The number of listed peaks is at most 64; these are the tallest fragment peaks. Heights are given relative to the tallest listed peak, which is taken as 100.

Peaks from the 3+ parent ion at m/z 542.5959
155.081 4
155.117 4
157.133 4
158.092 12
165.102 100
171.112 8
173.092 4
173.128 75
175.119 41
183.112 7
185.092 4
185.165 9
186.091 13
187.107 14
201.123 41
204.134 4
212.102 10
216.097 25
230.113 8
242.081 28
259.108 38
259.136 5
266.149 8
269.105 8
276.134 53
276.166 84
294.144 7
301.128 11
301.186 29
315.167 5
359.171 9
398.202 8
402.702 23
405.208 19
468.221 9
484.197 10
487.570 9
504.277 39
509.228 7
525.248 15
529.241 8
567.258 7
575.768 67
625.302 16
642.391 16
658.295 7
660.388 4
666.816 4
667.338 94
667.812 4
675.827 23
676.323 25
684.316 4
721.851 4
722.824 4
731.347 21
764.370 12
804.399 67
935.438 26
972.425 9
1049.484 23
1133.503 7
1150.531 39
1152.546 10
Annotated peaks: 175.119 y1 +R, 276.166 y2 +T, 405.208 y3 +E, 504.277 y4 +V, 667.338 y5 +Y, 804.399 y6 +H, 402.702 y6^2+, 935.438 y7 +M, 468.221 y7^2+, 1049.484 y8 +N, 525.248 y8^2+, 1150.531 y9 +T, 575.768 y9^2+, 625.302 y10^2+ +V, 675.827 y11^2+ +T, 276.134 b2 +FQ, 158.092 y1-17, 259.136 y2-17, 1133.503 y9-17, 567.258 y9-17^2+, 731.347 y12-17^2+, 259.108 b2-17, 359.171 b3-18, 173.128 internal-TV-28, 183.112 internal-TV-18, 201.123 internal-TV, 212.102 internal-QT-18, 216.097 internal-TN, 230.113 internal-QT, 269.105 internal-MH, 301.128 internal-HY, 315.167 internal-VTN, 484.197 internal-TNMH, 529.241 internal-HYVE, 676.323 y11^2+ isotope
What it could be:
1. FQTVTNMHYVETR (99%)
Modified residues: none | Precursor mass error: -0.6 ppm | Bond coverage: 11 of 12 | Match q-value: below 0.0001 | Species: Ruegeria pomeroyi | Measured neutral mass: 1624.766 Da | Residues the ladder does not order: F1-Q2

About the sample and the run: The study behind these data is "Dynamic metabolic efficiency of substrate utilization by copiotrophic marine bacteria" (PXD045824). Species in the dataset: Alteromonas macleodii and Ruegeria pomeroyi DSS-3. Sample details: strain: DSS-3; material: cells; medium: acetate. The protein sample was treated with trypsin for digestion. Data were collected on Orbitrap Fusion.